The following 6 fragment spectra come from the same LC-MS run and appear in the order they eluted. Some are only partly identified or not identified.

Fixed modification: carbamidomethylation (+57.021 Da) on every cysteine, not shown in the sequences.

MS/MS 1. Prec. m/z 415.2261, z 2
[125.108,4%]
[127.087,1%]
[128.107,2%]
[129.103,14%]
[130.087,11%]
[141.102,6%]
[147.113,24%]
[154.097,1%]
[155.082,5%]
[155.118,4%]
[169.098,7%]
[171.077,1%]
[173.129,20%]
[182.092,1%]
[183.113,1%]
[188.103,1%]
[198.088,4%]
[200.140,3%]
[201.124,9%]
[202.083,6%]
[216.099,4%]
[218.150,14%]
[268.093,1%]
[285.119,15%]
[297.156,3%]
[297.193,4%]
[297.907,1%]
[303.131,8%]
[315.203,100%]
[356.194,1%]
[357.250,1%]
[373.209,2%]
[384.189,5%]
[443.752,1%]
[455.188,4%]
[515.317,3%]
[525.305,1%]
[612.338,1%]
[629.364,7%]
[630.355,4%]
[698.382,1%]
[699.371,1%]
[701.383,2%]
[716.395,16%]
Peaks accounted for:
y1: 147.113
y2: 218.150
y3: 315.203
b2: 216.099
y1-18: 129.103
y1-17: 130.087
y2-18: 200.140
y2-17: 201.124
y3-18: 297.193
y7-17(2+): 356.194
b2-18: 198.088
a2: 188.103
AP-28 internal: 141.102
AP internal: 169.098
Putative peptide: TNEVAPAK, probability 0.25 / none of these, probability 0.75

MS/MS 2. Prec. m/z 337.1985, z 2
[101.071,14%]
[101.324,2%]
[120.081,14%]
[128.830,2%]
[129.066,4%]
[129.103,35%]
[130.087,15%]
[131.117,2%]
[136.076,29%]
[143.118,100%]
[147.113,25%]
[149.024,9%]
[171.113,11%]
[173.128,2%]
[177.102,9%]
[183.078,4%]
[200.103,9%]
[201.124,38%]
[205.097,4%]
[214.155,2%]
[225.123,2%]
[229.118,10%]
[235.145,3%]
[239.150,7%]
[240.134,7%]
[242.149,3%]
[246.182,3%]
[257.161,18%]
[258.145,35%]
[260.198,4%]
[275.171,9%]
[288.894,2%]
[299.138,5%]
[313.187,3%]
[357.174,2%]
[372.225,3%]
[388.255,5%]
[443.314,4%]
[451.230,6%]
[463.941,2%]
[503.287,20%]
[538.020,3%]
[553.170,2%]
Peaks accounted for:
y1: 147.113
y2: 260.198
y4: 388.255
y5: 503.287
b2: 171.113
b4: 357.174
y1-18: 129.103
y1-17: 130.087
a2: 143.118
a3: 258.145
AG-28 internal: 101.071
AG internal: 129.066
AGL internal: 242.149
Putative peptide: AVDAGLK, probability 0.70 / none of these, probability 0.30

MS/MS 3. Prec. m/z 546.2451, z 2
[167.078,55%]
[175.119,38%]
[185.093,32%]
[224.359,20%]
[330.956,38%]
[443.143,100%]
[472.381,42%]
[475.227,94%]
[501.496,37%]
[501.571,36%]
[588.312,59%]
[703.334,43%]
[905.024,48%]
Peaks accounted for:
y1: 175.119
y5: 475.227
y6: 588.312
y7: 703.334
Putative peptide: EMQDLGGGER, probability 0.90
Explained intensity: 37%
Source protein: Desmoglein-1 (DSG1, Q02413)
Location: 641-650

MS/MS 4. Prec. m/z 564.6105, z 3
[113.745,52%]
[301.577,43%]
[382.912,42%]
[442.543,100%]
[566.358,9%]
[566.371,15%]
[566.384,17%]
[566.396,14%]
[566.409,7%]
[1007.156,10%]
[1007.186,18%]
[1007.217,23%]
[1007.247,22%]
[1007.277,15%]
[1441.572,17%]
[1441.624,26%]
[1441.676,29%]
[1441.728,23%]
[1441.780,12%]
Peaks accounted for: no ion series assigned
Putative peptide: not identified

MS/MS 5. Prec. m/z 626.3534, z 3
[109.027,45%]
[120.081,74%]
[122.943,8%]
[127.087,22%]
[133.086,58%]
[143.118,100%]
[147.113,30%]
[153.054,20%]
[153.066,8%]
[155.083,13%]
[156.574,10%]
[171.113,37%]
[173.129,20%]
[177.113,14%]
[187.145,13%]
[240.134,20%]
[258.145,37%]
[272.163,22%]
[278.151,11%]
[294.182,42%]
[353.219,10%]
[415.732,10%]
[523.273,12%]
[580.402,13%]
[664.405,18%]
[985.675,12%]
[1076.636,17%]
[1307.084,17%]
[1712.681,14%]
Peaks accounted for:
y1: 147.113
y2: 294.182
y6: 664.405
y10: 1076.636
b2: 171.113
b3: 258.145
b3-18: 240.134
b4-18: 353.219
a2: 143.118
GP-28 internal: 127.087
GP internal: 155.083
ITG internal: 272.163
Imm-F: 120.081
Putative peptide: GLSLFEGPPTTITGLVFK, probability 0.90
Explained intensity: 61%
Source protein: Uncharacterized protein (HMPREF9195_00560, A0AA87NNN3)
Location: 108-125

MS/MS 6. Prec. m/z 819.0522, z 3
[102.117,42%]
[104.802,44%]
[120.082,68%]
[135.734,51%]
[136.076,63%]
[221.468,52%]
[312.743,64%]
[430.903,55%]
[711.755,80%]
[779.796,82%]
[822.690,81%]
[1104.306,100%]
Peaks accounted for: no ion series assigned
Putative peptide: unassigned

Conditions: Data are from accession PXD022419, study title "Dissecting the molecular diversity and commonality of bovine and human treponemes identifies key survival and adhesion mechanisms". The sample: material: cell pellet. The proteins underwent trypsin digestion. Mass spectrometer used: Q Exactive.